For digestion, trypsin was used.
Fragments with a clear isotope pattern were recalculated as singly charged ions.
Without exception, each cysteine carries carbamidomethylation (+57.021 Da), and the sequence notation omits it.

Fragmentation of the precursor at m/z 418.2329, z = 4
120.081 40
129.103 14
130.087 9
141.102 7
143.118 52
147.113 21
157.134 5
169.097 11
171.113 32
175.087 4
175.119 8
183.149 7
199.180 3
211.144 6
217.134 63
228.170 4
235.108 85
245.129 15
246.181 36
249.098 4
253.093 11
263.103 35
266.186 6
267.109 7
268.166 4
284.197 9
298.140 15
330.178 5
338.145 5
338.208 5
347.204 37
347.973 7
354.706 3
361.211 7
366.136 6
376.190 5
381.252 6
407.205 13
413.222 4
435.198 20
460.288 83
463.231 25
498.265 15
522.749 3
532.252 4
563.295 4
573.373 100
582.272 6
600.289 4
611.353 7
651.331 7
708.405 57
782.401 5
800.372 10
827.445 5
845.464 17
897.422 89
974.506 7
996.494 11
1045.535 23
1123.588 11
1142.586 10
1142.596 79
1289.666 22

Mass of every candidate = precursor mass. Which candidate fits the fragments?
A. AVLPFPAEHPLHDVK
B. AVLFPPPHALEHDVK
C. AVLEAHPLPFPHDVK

Option A. b and y ions matched: 15 for A, 8 for B and 6 for C.

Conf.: 0.99
Peak identities:
mz,ion
1142.596,y10
708.405,y6
143.118,a2
120.081,F immonium
246.181,y2
171.113,b2
463.231,internal-PLHD
1045.535,y9
1289.666,y11
147.113,y1
435.198,internal-PAEH
845.464,y7
498.265,y4
298.140,internal-PAE
129.103,y1-H2O
130.087,y1-NH3
284.197,b3
611.353,y5
974.506,y8
361.211,y3
381.252,b4
266.186,b3-H2O
827.445,y7-H2O
338.145,internal-AEH
228.170,y2-H2O
532.252,internal-PAEHP
354.706,y6^2